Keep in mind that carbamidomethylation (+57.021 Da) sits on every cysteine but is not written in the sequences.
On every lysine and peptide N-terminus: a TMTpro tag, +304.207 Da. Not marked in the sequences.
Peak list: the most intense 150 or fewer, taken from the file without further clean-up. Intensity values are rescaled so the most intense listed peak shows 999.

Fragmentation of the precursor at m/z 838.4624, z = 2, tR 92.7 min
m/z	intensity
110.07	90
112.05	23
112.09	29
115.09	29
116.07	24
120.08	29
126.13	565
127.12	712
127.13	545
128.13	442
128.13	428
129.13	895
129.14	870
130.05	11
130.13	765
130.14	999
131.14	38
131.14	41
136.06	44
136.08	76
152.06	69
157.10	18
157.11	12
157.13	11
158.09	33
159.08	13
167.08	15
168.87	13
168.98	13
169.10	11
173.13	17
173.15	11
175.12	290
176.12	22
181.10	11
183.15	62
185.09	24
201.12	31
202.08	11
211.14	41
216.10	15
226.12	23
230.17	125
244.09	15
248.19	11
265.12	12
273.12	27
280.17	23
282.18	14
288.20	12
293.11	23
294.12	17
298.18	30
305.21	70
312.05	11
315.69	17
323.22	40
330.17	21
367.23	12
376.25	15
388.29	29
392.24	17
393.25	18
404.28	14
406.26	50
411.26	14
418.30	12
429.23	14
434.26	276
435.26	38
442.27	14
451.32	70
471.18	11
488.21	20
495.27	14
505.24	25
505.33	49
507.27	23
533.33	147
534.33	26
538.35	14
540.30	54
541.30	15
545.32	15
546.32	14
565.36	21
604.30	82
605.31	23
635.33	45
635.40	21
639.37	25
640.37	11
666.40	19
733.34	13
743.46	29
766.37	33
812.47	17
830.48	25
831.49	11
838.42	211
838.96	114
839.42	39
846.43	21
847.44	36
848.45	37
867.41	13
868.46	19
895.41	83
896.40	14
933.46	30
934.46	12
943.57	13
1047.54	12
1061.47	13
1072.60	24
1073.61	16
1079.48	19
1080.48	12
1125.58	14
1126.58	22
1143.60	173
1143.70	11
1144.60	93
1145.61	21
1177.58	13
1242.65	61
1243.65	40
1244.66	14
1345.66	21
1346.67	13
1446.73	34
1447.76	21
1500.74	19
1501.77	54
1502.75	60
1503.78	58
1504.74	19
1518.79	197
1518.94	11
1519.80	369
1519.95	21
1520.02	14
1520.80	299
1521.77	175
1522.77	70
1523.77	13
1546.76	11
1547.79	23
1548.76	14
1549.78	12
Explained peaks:
175.12 → y1+
505.24 → y4+
604.30 → y5+
846.43 → y7+
933.46 → y8+
1143.60 → y10+
434.26 → b1+
533.33 → b2+
743.46 → b4+
157.11 → y1-H2O+
158.09 → y1-NH3+
273.12 → y2-NH3+
488.21 → y4-NH3+
1126.58 → y10-NH3+
406.26 → a1+
505.33 → a2+
280.17 → internal-PIS-H2O
298.18 → internal-PIS
330.17 → internal-SLE
411.26 → internal-PISL
429.23 → internal-SLEV
540.30 → internal-PISLE
639.37 → internal-PISLEV
112.09 → imm. R-NH3
305.21 → intact tag
126.13 → reporter
127.12 → reporter
127.13 → reporter
128.13 → reporter
128.13 → reporter
129.13 → reporter
129.14 → reporter
130.13 → reporter
130.14 → reporter
131.14 → reporter
131.14 → reporter
176.12 → y1+ M+1
435.26 → b1+ M+1
534.33 → b2+ M+1
605.31 → y5+ M+1
640.37 → internal-PISLEV M+1
1144.60 → y10+ M+1
1145.61 → y10+ M+2
Leading candidate: EVPISLEVSQDR
P(correct): 99%
Other candidates: none close
Modifications: only the fixed ones | Chemical formula: C66[13C]7H123N17[15N]2O25 | Theoretical neutral mass: 1674.9113 Da | Mass error: -0.6 ppm | Explained intensity: 67% | Bonds covered: 7 of 11 | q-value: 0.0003 | From protein: Synemin (SYNM, O15061) | Position in protein: 576-587 | Measured neutral mass: 1674.910 Da

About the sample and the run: Material from Homo sapiens was analysed. Peptides were produced with trypsin as the protease. Instrument used: Orbitrap Exploris 480. Fragmentation used: HCD.